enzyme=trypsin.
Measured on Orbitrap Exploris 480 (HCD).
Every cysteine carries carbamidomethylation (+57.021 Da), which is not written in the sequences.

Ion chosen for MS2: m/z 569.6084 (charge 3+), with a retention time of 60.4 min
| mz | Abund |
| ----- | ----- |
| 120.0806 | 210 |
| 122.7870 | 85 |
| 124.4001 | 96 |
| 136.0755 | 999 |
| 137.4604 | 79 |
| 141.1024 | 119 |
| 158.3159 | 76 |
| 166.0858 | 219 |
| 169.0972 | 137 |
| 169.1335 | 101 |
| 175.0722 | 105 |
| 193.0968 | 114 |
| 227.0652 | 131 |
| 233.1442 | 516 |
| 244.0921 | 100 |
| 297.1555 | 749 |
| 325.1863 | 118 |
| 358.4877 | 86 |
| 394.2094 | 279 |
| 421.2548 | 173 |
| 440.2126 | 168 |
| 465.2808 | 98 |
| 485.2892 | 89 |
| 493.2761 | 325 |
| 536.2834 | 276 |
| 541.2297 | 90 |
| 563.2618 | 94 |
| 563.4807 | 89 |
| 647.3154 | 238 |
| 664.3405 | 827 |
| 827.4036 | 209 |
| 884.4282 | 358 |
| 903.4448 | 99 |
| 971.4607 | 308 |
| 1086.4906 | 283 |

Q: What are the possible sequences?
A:
- PAQPVQDSGYQDRVF, very strong

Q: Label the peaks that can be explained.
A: 120.0806 is immonium F | 136.0755 is immonium Y | 141.1024 is a2 | 166.0858 is y1 | 169.0972 is b2 | 244.0921 is int. QD | 297.1555 is b3 | 325.1863 is int. QPV | 394.2094 is b4 | 421.2548 is y3 | 440.2126 is int. PVQD | 465.2808 is a5 | 493.2761 is b5 | 536.2834 is y4 | 647.3154 is y5-17 | 664.3405 is y5 | 827.4036 is y6 | 884.4282 is y7 | 971.4607 is y8 | 1086.4906 is y9

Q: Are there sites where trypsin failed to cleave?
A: The missed-cleavage count is 1, with no cut after R13.

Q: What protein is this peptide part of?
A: Cyclin-dependent kinase 9 (LOC113505617, A0A7E5WUI6), residues 388 to 402.

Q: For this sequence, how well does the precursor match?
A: Calc. m/z 569.6093, error -1.5 ppm.

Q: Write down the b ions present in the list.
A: b2, b3, b4 and b5.